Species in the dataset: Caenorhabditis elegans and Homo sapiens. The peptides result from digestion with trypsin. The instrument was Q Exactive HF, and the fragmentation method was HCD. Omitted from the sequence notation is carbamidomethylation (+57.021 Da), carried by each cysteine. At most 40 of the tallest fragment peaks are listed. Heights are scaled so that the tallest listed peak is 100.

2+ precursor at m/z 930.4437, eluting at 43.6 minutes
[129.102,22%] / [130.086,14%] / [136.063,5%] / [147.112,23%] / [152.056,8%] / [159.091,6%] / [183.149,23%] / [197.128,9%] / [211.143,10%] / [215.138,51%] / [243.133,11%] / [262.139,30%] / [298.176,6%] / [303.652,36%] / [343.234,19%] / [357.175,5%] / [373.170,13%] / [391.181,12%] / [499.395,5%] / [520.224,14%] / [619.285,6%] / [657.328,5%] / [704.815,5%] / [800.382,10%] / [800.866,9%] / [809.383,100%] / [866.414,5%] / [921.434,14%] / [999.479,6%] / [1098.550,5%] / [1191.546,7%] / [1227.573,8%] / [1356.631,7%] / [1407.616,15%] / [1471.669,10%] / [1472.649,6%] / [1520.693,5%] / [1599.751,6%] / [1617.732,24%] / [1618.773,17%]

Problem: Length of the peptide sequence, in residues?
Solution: Peptide length = 16 residues.

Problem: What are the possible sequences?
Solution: EIPLSETERGEVEEDK, very strong

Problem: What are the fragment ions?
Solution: {"y1 +K": 147.112, "y2 +D": 262.139, "y3 +E": 391.181, "y4 +E": 520.224, "y5 +V": 619.285, "y10": 1191.546, "y12 +SE": 1407.616, "y13 +L": 1520.693, "y14^2 +P": 809.383, "b2 +EI": 243.133, "y1-H2O": 129.102, "y1-NH3": 130.086, "y3-H2O": 373.170, "y14-H2O": 1599.751, "y14-H2O^2": 800.382, "y14-NH3^2": 800.866, "a2": 215.138, "p-H2O^2": 921.434, "int. IP-CO": 183.149, "int. IP": 211.143, "int. PLS": 298.176}

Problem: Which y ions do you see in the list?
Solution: y1, y2, y3, y4, y5, y10, y12, y13 and y14.